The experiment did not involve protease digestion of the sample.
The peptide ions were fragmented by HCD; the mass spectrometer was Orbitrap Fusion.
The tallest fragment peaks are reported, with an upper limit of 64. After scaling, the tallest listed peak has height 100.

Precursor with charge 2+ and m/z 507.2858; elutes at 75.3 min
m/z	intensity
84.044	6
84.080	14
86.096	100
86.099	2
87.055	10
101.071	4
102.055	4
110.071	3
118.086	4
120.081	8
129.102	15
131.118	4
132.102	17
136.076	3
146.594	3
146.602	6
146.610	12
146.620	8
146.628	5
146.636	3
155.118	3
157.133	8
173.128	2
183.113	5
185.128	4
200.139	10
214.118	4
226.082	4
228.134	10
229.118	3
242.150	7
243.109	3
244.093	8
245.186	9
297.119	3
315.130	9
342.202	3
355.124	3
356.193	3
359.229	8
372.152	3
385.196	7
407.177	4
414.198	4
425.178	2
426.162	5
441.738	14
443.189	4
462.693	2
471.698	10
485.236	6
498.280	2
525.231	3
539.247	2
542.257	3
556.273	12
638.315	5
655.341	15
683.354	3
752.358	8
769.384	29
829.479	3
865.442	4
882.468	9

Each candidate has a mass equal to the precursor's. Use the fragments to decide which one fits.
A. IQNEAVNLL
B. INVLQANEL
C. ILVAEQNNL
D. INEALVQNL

A; IQNEAVNLL. The b and y ions that match come to 10 for A, 3 for B, 2 for C and 3 for D.

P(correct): 95%
What each peak is:
ion	m/z
y1	132.10
y2	245.19
y3	359.23
b2	242.15
b3	356.19
b4	485.24
b5	556.27
b6	655.34
b7	769.38
b8	882.47
y3-NH3	342.20
b5-NH3	539.25
b6-NH3	638.32
b7-NH3	752.36
b8-NH3	865.44
parent-H2O 2+	498.28
int NL-CO	200.14
int VN	214.12
int NE-H2O	226.08
int NL	228.13
int QN	243.11
int NE	244.09
int NEA-H2O	297.12
int NEA	315.13
int QNE	372.15
int NEAV	414.20
int QNEA	443.19
Imm-E-H2O	84.04
Imm-L/I	86.10
Imm-N	87.06
Imm-Q	101.07
Imm-E	102.06